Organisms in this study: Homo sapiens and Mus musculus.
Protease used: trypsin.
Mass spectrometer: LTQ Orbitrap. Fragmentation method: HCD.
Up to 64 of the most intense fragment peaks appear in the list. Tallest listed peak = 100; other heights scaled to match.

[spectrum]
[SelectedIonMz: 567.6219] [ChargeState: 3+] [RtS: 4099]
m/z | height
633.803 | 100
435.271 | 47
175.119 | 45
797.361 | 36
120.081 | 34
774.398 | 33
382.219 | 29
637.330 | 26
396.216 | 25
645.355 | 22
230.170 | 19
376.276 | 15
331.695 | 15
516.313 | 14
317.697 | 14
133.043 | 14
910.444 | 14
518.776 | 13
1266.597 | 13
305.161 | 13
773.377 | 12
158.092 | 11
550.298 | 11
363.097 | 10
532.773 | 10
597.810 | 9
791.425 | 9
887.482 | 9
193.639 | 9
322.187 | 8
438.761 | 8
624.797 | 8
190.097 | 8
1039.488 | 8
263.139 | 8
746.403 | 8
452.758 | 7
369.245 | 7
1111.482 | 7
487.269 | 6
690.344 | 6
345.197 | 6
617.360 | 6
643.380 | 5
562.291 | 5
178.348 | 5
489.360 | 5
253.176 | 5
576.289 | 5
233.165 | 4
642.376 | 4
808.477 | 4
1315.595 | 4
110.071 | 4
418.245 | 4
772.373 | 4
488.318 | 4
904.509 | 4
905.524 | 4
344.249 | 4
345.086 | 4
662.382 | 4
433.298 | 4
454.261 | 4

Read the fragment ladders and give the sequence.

The 3+ precursor at m/z 567.6219 corresponds to a neutral mass of 1699.844 Da.

y series from the C-terminal end, starting value H2O + H+ (19.018):
y1 175.119: +156.101 = R
y2 322.187: +147.068 = F
y3 435.271: +113.084 = L/I
y4 550.298: +115.027 = D
y5 637.330: +87.032 = S
y6 797.361: +160.031 = C(+57.02)
y7 910.444: +113.083 = L/I
y8 1039.488: +129.044 = E
y10 1315.595: +276.107 = maybe E + F; order not shown
From the final y ion to the full peptide (MH+): 385.26 = R with the terminal +229.16

b series, read from the N-terminus, starting from a proton (1.007):
b 662.382: +661.375 = a gap (residues unknown)
b 791.425: +129.043 = E
b 904.509: +113.084 = L/I
b 1266.597: +362.088 = a gap (residues unknown)
Gap between the last b ion and the whole peptide (MH+, less water): 416.24 = a gap (residues unknown)

Result: [TMT6plex]-R[276.107 Da]ELC[Carbamidomethyl]SDLFR, incomplete where a mass is shown. L stands for leucine or isoleucine, which have the same mass.

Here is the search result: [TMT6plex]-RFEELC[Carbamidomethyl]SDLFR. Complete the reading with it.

The gap of 276.107 is FE, calculated 276.111.
The peptide's calculated mass is 1699.855 Da.

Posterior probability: 0.99
What each peak is:
120.081	F immonium
133.043	C(cam) immonium
158.092	y1-NH3
175.119	y1
193.639	b1²⁺
230.170	intact tag
305.161	y2-NH3
322.187	y2
331.695	b3²⁺
345.086	int C[Carbamidomethyl]SD-H2O
363.097	int C[Carbamidomethyl]SD
396.216	b4²⁺
418.245	y3-NH3
435.271	y3
452.758	b5²⁺
516.313	b2-NH3
532.773	b6²⁺
550.298	y4
576.289	b7²⁺
624.797	b8-H2O²⁺
633.803	b8²⁺
637.330	y5
645.355	b3-NH3
662.382	b3
690.344	b9²⁺
774.398	b4-NH3
791.425	b4
797.361	y6
887.482	b5-NH3
904.509	b5
910.444	y7
1039.488	y8
1266.597	b8
1315.595	y10